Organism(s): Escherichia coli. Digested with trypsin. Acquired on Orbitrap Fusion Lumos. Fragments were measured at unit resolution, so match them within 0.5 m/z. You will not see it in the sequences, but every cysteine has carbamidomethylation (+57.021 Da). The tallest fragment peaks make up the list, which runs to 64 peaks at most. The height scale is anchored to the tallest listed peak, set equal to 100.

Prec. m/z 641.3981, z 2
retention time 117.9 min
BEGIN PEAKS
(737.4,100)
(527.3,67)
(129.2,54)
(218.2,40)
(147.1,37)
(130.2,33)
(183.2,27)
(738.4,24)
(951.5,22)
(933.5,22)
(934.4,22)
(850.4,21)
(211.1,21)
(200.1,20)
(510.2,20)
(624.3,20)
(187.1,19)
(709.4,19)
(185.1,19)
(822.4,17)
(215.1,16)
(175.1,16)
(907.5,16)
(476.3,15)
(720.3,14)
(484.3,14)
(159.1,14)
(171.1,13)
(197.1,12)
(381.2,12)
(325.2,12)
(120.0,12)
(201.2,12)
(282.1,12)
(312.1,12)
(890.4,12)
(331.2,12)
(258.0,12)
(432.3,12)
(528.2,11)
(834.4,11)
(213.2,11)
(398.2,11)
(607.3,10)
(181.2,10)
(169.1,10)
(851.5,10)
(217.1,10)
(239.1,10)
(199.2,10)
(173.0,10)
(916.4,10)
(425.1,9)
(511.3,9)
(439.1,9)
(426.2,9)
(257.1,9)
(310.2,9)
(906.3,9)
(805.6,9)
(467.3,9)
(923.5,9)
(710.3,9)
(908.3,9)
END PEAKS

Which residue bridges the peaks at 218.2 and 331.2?
The two peaks differ by 113.0; this matches leucine or isoleucine (L/I), residue mass 113.1.

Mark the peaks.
[(147.1, "y1 +K"), (218.2, "y2 +A"), (331.2, "y3 +L"), (213.2, "b2 +[Gln->pyro-Glu]-QT"), (439.1, "b4 +II"), (951.5, "b8"), (129.2, "y1-H2O"), (200.1, "y2-H2O"), (933.5, "b8-H2O"), (185.1, "a2")]

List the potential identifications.
[Gln->pyro-Glu]-QTIIRVEKLAK
Match confidence: 99%

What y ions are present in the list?
y1, y2 and y3.